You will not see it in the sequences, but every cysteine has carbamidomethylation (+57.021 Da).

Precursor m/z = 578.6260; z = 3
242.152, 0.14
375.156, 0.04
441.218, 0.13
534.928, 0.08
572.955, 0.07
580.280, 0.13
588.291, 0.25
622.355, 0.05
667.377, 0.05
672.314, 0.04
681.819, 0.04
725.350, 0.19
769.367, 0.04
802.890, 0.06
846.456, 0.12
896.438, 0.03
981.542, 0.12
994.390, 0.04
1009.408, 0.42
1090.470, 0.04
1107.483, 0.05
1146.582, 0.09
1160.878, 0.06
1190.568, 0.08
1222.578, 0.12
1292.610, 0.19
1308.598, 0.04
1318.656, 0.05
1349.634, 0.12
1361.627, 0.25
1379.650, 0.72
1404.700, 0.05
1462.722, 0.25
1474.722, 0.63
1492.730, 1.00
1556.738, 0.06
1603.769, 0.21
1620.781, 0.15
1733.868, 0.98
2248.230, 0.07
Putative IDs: none found
Measured neutral mass: 1732.856 Da

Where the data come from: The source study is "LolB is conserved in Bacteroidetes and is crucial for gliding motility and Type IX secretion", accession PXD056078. The specimen is from Flavobacterium johnsoniae. Proteins were subjected to digestion with trypsin. Instrument = timsTOF Pro.